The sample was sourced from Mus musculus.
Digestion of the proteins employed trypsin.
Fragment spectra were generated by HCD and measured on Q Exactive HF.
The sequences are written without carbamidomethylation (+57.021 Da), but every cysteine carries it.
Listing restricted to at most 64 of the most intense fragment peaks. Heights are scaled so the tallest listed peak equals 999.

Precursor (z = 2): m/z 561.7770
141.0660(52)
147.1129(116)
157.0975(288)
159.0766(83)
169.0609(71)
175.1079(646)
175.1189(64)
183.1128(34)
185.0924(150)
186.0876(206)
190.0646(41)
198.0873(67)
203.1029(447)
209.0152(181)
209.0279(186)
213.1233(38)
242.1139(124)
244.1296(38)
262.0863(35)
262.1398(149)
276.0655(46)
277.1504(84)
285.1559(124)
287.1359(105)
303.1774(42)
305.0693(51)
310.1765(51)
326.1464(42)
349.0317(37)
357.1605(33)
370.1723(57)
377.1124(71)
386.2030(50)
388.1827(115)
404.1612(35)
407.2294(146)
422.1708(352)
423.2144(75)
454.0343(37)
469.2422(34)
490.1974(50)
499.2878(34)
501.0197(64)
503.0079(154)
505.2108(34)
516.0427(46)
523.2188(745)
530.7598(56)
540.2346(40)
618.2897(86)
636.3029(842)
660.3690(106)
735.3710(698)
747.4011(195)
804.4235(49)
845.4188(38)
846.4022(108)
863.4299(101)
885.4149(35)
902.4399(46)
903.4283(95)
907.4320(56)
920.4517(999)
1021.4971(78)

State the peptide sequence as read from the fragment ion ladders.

Taking the precursor at m/z 561.7770 with its charge of 2+, we get a neutral mass of 1121.539 Da.

y series, read from the C-terminus, beginning at water plus a proton (19.018):
y1 147.1129: +128.0951 = K
y2 262.1398: +115.0269 = D
y3 422.1708: +160.0310 = C(+57.02)
y4 523.2188: +101.0480 = T
y5 636.3029: +113.0841 = L/I
y6 735.3710: +99.0681 = V
y7 863.4299: +128.0589 = Q
y8 920.4517: +57.0218 = G
y9 1021.4971: +101.0454 = T
Remaining mass between the last y ion and MH+: 101.05 = T

In the b series, reading runs from the N-terminus and begins at a proton (1.007):
b2 203.1029: +202.0956 = tentatively A + M, or T + T, order unknown
b4 388.1827: +185.0798 = tentatively A + N, or G + Q, order unknown

The matched peptide is TTGQVLTCDK, calculated mass 1121.539 Da. Note that the steps do not separate L from I.

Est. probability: 99%
Annotation:
141.0660  internal TG-18
147.1129  y1
159.0766  internal TG
175.1079  a2
185.0924  b2-18
186.0876  internal GQ
203.1029  b2
242.1139  b3-18
244.1296  y2-18
262.0863  internal TC
262.1398  y2
276.0655  internal CD
285.1559  internal GQV
287.1359  internal TGQ
370.1723  b4-18
377.1124  internal TCD
386.2030  internal TGQV
388.1827  b4
404.1612  y3-18
422.1708  y3
423.2144  y7-18(2+)
469.2422  b5-18
490.1974  internal LTCD
505.2108  y4-18
523.2188  y4
618.2897  y5-18
636.3029  y5
735.3710  y6
845.4188  y7-18
846.4022  y7-17
863.4299  y7
902.4399  y8-18
903.4283  y8-17
920.4517  y8
1021.4971  y9